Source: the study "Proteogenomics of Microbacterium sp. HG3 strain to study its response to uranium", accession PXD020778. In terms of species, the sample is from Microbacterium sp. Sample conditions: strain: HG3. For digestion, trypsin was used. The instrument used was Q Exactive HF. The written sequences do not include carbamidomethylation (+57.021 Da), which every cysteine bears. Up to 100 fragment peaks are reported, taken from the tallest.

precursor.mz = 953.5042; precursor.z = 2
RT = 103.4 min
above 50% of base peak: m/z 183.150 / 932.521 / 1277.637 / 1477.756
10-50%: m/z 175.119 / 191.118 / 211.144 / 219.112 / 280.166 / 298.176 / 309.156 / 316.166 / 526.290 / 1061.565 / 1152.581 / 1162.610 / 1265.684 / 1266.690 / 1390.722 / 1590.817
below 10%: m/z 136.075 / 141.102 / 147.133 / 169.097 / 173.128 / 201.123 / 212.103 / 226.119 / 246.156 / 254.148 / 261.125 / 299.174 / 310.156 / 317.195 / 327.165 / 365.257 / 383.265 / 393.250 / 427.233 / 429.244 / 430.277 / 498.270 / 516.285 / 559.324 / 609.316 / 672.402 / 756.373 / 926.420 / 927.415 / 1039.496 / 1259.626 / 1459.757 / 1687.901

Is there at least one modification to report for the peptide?
None.

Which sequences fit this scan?
  AFPISIDTEPYLELAAR	99%

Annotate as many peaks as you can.
136.075: immonium Y
173.128: internal IS-CO
175.119: y_1+
183.150: internal PI-CO
191.118: a_2+
201.123: internal IS
211.144: internal PI
219.112: b_2+
246.156: y_2+
261.125: internal PY
280.166: internal PIS-H2O
298.176: internal PIS
316.166: b_3+
317.195: y_3+
429.244: b_4+
430.277: y_4+
498.270: b_5-H2O+
516.285: b_5+
526.290: internal PISID
559.324: y_5+
672.402: y_6+
932.521: y_8+
1061.565: y_9+
1162.610: y_10+
1259.626: y_11-H2O+
1277.637: y_11+
1390.722: y_12+
1459.757: y_13-H2O+
1477.756: y_13+
1687.901: y_15+

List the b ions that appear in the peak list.
b2, b3, b4 and b5.

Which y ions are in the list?
y1, y2, y3, y4, y5, y6, y8, y9, y10, y11, y12, y13 and y15.

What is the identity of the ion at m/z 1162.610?
Peak m/z 1162.610 -> y_10+: the last 10 residues (TEPYLELAAR), charge 1+.